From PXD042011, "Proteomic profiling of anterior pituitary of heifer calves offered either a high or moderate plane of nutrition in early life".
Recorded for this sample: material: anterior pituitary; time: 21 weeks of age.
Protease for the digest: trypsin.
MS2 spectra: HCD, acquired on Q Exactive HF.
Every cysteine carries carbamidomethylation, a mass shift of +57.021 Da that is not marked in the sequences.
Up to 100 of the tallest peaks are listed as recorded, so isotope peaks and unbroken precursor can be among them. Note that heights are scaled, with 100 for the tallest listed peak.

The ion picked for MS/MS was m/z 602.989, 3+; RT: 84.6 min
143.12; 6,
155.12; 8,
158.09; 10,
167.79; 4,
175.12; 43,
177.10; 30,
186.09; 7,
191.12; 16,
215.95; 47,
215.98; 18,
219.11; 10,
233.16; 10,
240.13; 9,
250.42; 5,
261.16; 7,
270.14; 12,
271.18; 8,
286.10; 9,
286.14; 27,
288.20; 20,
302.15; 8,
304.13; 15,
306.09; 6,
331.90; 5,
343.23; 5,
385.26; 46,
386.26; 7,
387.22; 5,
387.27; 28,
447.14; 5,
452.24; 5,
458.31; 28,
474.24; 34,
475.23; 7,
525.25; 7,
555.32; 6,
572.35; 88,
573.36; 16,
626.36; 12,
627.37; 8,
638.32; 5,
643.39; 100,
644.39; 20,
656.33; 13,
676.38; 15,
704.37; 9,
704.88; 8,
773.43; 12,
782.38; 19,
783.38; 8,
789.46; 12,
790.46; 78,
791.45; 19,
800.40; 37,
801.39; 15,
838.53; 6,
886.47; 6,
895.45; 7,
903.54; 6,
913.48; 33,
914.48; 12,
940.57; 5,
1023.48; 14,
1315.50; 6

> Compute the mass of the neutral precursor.
1805.945 Da, obtained as 3 × (m/z − 1.00728).

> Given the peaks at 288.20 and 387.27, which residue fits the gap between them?
The step is 99.07; valine (V) has residue mass 99.07 and matches it.

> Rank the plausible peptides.
#1 [Acetyl]-AFPAMSLSGLFANAVLR (near certain)

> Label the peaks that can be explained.
ion	m/z
y1-NH3	158.09
y1	175.12
internal AN	186.09
internal FA-CO	191.12
internal FA	219.11
internal LF-CO	233.16
internal LF	261.16
y2-NH3	271.18
y2	288.20
y7-NH3(2+)	387.22
y3	387.27
y4	458.31
y5-NH3	555.32
y5	572.35
y5 13C	573.36
y6-NH3	626.36
y6-NH3 13C	627.37
y6	643.39
y6 13C	644.39
y7-NH3	773.43
y7	790.46
y7 13C	791.45
y8	903.54

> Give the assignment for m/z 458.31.
The signal at m/z 458.31 is annotated y4: the last 4 residues (AVLR), charge 1+.